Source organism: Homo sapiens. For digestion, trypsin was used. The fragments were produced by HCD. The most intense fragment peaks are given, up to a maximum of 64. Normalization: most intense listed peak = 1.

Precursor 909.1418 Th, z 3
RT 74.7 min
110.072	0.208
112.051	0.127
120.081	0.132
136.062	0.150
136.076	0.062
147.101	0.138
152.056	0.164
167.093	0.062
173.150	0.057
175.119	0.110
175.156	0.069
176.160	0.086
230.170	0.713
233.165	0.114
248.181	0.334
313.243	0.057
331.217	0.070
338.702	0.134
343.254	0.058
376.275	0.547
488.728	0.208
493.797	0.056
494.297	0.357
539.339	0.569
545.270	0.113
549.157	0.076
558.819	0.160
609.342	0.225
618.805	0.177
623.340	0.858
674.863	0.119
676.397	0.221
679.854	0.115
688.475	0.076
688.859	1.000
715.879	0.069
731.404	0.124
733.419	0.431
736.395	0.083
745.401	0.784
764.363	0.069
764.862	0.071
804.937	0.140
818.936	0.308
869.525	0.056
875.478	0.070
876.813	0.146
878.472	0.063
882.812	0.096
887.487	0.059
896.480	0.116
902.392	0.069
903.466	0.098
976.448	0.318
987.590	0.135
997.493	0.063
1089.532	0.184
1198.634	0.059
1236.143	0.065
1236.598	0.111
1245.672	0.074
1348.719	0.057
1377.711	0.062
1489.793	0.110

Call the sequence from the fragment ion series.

Neutral precursor mass: 2724.404 Da, from m/z 909.1418 at charge 3+.

y ladder, read from the C-terminal end, beginning with water plus a proton (19.018):
y1 376.275: +357.257 = K(+229.16)
y2 539.339: +163.064 = Y
y3 676.397: +137.058 = H
y4 733.419: +57.022 = G
y5 976.448: +243.029 = Y(+79.97)
y6 1089.532: +113.084 = L/I
y7 1236.598: +147.066 = F
From the final y ion to the whole peptide (MH+): 1488.81 = a stretch that the mass alone does not identify

We read the b series from the N-terminus, starting from a proton (1.007):
b1 331.217: +330.210 = T with the terminal +229.16
b2 688.475: +357.258 = K(+229.16)
b(n) 987.590: +299.115 = a stretch that the mass alone does not identify
b(n) 1245.672: +258.082 = a gap consistent with E + E
b(n) 1489.793: +244.121 = a gap, perhaps F + P, or L/I + M

Putting the steps together: (tmt)-TK(tmt)<299.115><258.082><244.121>FLY(ph)GHYK(tmt). This is not a full sequence. Each L may be isoleucine.

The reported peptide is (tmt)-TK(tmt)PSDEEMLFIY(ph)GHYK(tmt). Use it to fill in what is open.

- PSD: calculated 299.112, observed 299.115
- EE: calculated 258.085, observed 258.082
- ML: calculated 244.125, observed 244.121
Total: 2724.384 Da calculated, 2724.404 Da from the precursor.

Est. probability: 99%
Peak identities: {"b8^2+": 688.86, "b7^2+": 623.34, "b9^2+": 745.40, "intact tag": 230.17, "y2": 539.34, "y1": 376.28, "y4": 733.42, "b5^2+": 494.30, "y5": 976.45, "b10^2+": 818.94, "y3": 676.40, "Imm-H": 110.07, "y5^2+": 488.73, "y6": 1089.53, "y7^2+": 618.81, "b6^2+": 558.82, "b5": 987.59, "y3^2+": 338.70, "Imm-F": 120.08, "b8-18^2+": 679.85, "y6^2+": 545.27, "y7": 1236.60, "b9": 1489.79, "p-17^3+": 903.47, "b9-18^2+": 736.40, "b2": 688.48, "b7": 1245.67, "b1": 331.22, "b11^2+": 875.48, "Imm-Y": 136.08}